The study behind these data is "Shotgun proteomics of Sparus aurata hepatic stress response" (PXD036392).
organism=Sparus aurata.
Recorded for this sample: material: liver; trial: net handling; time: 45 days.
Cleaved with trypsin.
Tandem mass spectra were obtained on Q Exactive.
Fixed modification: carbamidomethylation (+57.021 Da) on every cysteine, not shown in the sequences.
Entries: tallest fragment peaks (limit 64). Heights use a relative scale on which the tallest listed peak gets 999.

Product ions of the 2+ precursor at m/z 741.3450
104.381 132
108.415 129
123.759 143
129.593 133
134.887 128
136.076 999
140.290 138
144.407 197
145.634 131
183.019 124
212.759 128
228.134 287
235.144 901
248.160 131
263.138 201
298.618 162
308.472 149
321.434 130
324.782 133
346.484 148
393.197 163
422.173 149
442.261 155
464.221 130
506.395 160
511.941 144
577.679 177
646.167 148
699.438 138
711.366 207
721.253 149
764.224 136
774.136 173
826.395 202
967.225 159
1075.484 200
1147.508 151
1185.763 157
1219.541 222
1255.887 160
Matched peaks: 136.076 immonium Y | 235.144 a2 | 1219.541 y10 | 711.366 y6 | 826.395 y7 | 263.138 b2 | 248.160 y2 | 464.221 y8++
Candidates, best first:
#1 YVEYTDNTFTTK (0.90)
Error: +2.2 ppm
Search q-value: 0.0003
Taxon: Sparus aurata
Measured neutral mass: 1480.675 Da
Stretches of unproven order: Y1-V2, E3-Y4, N7-T10, T11-K12